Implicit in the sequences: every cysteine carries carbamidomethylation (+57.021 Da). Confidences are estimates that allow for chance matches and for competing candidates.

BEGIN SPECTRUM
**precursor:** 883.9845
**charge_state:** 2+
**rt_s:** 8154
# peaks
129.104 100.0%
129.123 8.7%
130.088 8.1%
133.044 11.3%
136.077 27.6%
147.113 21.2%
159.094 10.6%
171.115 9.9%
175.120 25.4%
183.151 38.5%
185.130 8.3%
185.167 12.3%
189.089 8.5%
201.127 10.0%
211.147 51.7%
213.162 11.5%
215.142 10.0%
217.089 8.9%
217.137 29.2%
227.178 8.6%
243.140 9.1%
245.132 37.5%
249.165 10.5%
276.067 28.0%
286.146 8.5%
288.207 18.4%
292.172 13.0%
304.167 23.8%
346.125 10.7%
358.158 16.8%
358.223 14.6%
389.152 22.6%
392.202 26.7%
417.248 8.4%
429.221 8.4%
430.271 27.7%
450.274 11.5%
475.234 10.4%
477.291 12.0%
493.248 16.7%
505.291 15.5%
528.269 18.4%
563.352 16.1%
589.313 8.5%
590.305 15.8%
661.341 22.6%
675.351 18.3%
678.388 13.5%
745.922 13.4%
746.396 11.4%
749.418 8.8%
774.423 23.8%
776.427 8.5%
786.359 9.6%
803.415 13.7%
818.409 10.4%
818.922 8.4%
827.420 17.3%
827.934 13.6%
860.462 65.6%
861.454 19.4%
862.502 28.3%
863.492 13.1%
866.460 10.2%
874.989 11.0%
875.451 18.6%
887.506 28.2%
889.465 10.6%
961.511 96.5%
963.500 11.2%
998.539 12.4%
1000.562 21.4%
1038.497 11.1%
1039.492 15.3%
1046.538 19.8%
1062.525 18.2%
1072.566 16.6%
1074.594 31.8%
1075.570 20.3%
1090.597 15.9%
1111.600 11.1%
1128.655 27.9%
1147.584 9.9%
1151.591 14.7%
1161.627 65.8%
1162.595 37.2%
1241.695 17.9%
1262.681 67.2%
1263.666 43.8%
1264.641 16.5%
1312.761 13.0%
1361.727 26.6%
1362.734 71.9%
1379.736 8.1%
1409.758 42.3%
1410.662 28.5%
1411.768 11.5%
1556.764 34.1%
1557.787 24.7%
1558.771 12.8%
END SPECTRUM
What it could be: {"LPFFTSLTGGSLEELR": 0.99}
Formula: C81H127N19O25; Calculated monoisotopic mass: 1765.9251 Da; Precursor mass error: +16.6 ppm; Matched intensity: 33%; Cleavages seen: 13 of 15; Species: Homo sapiens; Precursor neutral mass: 1765.954 Da; Termini: one end was not made by the enzyme; Stretches of unproven order: S11-E13
Assignments: y1 = 175.120, a2 = 183.151, b2 = 211.147, y2 = 288.207, b3 = 358.223, PFF internal = 392.202, y3 = 417.248, a4 = 477.291, PFFT internal = 493.248, b4 = 505.291, b6-18 = 675.351, y6 = 746.396, y7 = 803.415, y15-17^2+ = 818.922, y15^2+ = 827.420, y8 = 860.462, prec-18^2+ = 874.989, prec-17^2+ = 875.451, y9 = 961.511, y10 = 1074.594, y11 = 1161.627, y12 = 1262.681, y13 = 1409.758

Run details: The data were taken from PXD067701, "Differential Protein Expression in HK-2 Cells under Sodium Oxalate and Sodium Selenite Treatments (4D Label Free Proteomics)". The biological material was derived from Homo sapiens. Recorded for this sample: strain: HK-2; material: cells; treatment: sodium oxalate. enzyme=trypsin. Instrument: Q Exactive; fragmentation: HCD.